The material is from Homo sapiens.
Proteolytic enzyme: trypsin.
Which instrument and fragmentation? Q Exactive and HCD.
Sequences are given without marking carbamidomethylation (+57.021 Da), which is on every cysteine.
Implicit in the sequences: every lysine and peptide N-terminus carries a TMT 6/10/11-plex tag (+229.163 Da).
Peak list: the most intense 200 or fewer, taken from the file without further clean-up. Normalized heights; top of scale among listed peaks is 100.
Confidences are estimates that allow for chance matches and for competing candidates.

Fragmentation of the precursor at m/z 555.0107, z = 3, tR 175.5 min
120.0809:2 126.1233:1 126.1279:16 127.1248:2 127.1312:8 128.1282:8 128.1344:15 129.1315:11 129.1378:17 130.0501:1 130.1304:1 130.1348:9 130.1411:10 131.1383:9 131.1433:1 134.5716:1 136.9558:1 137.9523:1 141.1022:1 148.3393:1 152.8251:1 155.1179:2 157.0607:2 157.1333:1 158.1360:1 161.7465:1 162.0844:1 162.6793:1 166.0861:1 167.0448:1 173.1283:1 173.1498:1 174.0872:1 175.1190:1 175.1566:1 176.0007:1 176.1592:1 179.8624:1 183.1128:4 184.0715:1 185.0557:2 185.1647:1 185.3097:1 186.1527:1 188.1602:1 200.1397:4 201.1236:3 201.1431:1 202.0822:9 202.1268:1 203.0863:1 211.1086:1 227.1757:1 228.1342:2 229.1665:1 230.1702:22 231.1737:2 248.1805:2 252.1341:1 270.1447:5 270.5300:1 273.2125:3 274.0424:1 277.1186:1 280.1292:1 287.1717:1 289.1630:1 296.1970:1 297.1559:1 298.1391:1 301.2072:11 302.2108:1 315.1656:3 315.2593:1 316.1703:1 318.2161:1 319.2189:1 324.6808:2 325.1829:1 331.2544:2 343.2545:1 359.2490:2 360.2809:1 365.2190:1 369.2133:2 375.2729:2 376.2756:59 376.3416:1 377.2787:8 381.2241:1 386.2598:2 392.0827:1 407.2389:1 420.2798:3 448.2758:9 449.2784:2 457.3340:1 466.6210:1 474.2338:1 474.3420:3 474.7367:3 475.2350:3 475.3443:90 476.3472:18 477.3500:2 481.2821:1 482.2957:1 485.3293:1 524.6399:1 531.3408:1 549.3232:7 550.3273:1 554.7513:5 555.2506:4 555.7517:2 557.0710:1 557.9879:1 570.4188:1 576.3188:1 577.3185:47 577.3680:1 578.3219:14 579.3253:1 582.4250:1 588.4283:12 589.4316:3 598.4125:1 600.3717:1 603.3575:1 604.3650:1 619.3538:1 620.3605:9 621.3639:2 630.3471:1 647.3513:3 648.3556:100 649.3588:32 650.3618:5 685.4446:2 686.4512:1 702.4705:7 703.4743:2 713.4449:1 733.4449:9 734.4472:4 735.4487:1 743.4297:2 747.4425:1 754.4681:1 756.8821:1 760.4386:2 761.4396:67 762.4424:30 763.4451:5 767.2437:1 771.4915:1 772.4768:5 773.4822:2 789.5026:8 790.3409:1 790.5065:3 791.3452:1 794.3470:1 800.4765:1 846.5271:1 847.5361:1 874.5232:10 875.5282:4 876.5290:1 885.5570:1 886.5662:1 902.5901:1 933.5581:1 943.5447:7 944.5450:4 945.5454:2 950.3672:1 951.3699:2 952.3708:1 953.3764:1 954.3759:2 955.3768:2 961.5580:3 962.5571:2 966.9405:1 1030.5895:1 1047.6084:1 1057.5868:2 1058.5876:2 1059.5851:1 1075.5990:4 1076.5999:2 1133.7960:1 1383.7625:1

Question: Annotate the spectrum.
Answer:
376.2756	y1 +K
475.3443	y2 +V
588.4283	y3 +I
702.4705	y4 +N
789.5026	y5 +S
902.5901	y6 +L
301.2072	b1 +A
448.2758	b2 +F
577.3185	b3 +E
648.3556	b4 +A
761.4396	b5 +L
874.5232	b6 +L
961.5580	b7 +S
1075.5990	b8 +N
359.2490	y1-17
457.3340	y2-18
570.4188	y3-18
685.4446	y4-17
771.4915	y5-18
772.4768	y5-17
885.5570	y6-17
630.3471	b4-18
743.4297	b5-18
943.5447	b7-18
1057.5868	b8-18
273.2125	a1
420.2798	a2
549.3232	a3
620.3605	a4
733.4449	a5
846.5271	a6
933.5581	a7
1047.6084	a8
173.1283	LS-28 internal
174.0872	SN-28 internal
183.1128	LS-18 internal
184.0715	SN-18 internal
200.1397	NI-28 internal
201.1236	LS internal
202.0822	SN internal
227.1757	LL internal
228.1342	NI internal
277.1186	FE internal
297.1559	LSN-18 internal
315.1656	LSN internal
120.0809	F immonium
230.1702	cleaved tag
126.1233	tag reporter
126.1279	tag reporter
127.1248	tag reporter
127.1312	tag reporter
128.1282	tag reporter
128.1344	tag reporter
129.1315	tag reporter
129.1378	tag reporter
130.1304	tag reporter
130.1348	tag reporter
130.1411	tag reporter
131.1383	tag reporter
131.1433	tag reporter
201.1431	NI-28 internal+i
202.1268	LS internal+i
203.0863	SN internal+i
231.1737	cleaved tag+i
302.2108	b1+i
316.1703	LSN internal+i
377.2787	y1+i
449.2784	b2+i
476.3472	y2+i
477.3500	y2+2i
550.3273	a3+i
578.3219	b3+i
579.3253	b3+2i
589.4316	y3+i
621.3639	a4+i
649.3588	b4+i
650.3618	b4+2i
686.4512	y4-17+i
703.4743	y4+i
734.4472	a5+i
735.4487	a5+2i
762.4424	b5+i
763.4451	b5+2i
773.4822	y5-17+i
790.5065	y5+i
847.5361	a6+i
875.5282	b6+i
876.5290	b6+2i
886.5662	y6-17+i
944.5450	b7-18+i
945.5454	b7-18+2i
962.5571	b7+i
1076.5999	b8+i

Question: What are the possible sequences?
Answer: AFEALLSNIVK [99%]

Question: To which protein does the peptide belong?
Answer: Fibronectin type-III domain-containing protein 3A (FNDC3A, Q9Y2H6), residues 261 to 271.